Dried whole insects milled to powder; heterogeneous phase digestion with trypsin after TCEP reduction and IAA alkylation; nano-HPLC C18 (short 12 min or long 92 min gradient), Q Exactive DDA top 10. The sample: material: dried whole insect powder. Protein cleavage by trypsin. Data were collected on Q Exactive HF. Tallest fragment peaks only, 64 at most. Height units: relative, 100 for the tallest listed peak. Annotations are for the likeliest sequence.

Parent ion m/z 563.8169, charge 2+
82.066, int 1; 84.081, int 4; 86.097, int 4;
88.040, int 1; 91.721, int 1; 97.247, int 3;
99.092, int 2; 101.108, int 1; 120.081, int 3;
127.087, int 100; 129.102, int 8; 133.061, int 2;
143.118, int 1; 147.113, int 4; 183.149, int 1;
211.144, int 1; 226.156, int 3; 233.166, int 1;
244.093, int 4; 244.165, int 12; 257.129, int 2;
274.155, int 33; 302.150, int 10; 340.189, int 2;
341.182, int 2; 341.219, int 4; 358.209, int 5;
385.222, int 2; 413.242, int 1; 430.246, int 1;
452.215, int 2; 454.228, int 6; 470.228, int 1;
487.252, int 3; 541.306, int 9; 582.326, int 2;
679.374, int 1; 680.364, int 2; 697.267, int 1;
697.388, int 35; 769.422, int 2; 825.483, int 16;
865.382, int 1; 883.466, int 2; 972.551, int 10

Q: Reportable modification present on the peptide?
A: Yes, report carbamidomethylation on the N-terminus.

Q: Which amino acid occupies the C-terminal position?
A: It is lysine (K).

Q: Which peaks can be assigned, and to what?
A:
84.08  immonium K-NH3
86.10  immonium L/I
101.11  immonium K
120.08  immonium F
127.09  a1
129.10  y1-H2O
147.11  y1
183.15  internal PI-CO
211.14  internal PI
226.16  y2-H2O
244.09  internal EN
244.17  y2
274.16  a2
302.15  b2
340.19  y6-H2O++
341.18  y3-NH3
358.21  y3
413.24  y7++
430.25  b3
454.23  internal PIEN
470.23  y4-NH3
487.25  y4
582.33  y5-H2O
679.37  y6-H2O
680.36  y6-NH3
697.39  y6
769.42  b6
825.48  y7
883.47  b7
972.55  y8

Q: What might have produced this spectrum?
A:
1. (+57.02)-PFKPIENPK (85%)

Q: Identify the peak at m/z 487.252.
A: That peak, m/z 487.252, is y4: the last 4 residues (ENPK), charge 1+.

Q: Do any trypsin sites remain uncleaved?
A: No missed cleavages.

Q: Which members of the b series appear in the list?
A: b2, b3, b6 and b7.